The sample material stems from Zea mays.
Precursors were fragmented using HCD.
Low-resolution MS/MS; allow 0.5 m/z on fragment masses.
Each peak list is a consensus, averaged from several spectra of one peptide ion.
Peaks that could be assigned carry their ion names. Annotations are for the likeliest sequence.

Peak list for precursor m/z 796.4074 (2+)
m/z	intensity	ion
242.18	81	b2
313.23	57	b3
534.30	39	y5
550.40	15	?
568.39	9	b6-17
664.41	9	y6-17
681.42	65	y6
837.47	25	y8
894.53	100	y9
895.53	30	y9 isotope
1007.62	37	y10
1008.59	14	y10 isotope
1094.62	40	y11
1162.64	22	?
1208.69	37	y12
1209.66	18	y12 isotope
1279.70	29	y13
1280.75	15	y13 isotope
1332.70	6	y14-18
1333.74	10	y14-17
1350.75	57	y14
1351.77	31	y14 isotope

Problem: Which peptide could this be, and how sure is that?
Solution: IQAANSLGGVFGDTNK 99%

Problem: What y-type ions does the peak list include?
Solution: y5, y6, y8, y9, y10, y11, y12, y13 and y14.

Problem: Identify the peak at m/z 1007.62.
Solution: The peak at m/z 1007.62 is assigned to y10, which represents the last 10 residues (LGGVFGDTNK), charge 1+.

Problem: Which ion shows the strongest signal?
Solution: m/z 894.53 = y9; the last 9 residues (GGVFGDTNK), charge 1+.

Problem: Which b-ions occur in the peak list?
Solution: b2 and b3.